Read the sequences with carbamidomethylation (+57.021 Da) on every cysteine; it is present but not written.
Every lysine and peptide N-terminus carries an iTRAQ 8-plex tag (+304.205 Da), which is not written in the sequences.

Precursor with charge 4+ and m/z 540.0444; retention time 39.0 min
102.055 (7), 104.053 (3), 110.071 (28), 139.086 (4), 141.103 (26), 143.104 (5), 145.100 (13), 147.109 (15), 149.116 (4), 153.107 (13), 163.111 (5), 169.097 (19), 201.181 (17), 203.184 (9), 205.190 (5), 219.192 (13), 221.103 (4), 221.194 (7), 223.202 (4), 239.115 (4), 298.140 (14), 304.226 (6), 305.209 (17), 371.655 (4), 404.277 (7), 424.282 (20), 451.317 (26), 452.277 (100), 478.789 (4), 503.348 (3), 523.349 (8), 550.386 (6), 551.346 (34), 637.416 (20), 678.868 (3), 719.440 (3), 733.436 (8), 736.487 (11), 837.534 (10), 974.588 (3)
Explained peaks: y1 +K (451.32) | y2 +V (550.39) | y3 +S (637.42) | y4 +V (736.49) | y5 +T (837.53) | y6 +H (974.59) | b1 +F (452.28) | b2 +V (551.35) | b4 +PA (719.44) | y6-H2O++ (478.79) | a1 (424.28) | a2 (523.35) | internal PA-CO (141.10) | internal PA (169.10) | internal HT-H2O (221.10) | internal HT (239.12) | internal PAE (298.14) | imm. E (102.06) | imm. M (104.05) | imm. H (110.07)
Best hit: FVPAEM[Oxidation]GMHTVSVK, 65%; FVPAEMGM[Oxidation]HTVSVK, 35%
The doubt is over which residue is modified.
From protein: Filamin A (FLNA, A0A452E7C9) | Species: Capra hircus | Measured neutral mass: 2156.148 Da

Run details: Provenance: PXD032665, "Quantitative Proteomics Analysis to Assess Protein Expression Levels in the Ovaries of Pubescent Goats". organism=Capra hircus. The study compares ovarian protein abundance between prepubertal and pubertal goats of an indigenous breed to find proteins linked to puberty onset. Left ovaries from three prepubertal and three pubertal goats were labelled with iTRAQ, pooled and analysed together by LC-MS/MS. Experimental condition: strain: Anhui white goat; material: ovary; itraq mix: prepubertal and pubertal ovaries. Proteins were proteolysed with trypsin. The instrument used was Q Exactive HF.